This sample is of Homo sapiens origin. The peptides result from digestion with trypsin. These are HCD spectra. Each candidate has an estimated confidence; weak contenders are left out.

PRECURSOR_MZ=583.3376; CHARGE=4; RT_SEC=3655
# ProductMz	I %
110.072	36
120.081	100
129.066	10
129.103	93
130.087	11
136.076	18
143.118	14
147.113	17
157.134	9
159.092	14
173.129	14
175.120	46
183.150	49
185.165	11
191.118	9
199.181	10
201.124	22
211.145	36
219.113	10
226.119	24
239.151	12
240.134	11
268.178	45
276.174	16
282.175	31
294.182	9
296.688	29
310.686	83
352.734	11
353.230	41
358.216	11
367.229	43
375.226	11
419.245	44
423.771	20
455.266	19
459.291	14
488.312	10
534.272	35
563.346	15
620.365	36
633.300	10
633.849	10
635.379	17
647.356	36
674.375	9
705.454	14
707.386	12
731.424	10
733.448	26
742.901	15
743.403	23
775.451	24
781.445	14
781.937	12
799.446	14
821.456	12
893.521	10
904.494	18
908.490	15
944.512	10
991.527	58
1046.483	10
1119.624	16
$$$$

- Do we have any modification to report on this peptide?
  No reportable modification.

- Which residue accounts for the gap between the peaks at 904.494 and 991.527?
  The gap equals 87.033 and corresponds to serine (S), which has a residue mass of 87.032.

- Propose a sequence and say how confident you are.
  VRLGHGLLAFFKSEKLDMIR (high, 99%)

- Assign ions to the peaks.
  175.120 = y1, 419.245 = y3, 534.272 = y4, 647.356 = y5, 775.451 = y6, 904.494 = y7, 991.527 = y8, 1119.624 = y9, 633.849 = y10(2+), 707.386 = y11(2+), 742.901 = y12(2+), 799.446 = y13(2+), 563.346 = b5, 282.175 = b5(2+), 620.365 = b6, 310.686 = b6(2+), 733.448 = b7, 367.229 = b7(2+), 423.771 = b8(2+), 459.291 = b9(2+), 944.512 = y16-NH3(2+), 239.151 = b2-NH3, 705.454 = a7, 191.118 = int(AF-CO), 219.113 = int(AF), 276.174 = int(FK), 110.072 = imm H, 120.081 = imm F, 743.403 = y12(2+) 13C

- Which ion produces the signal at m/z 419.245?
  The annotation at m/z 419.245 is y3, which stands for the last 3 residues (MIR), charge 1+.

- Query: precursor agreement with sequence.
  Using the theoretical m/z of 583.3346, one obtains an error of +5.2 ppm.

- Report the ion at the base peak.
  What appears at m/z 120.081 is imm F, namely the immonium ion of phenylalanine.

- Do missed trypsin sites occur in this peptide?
  3: after R2, K12 and K15.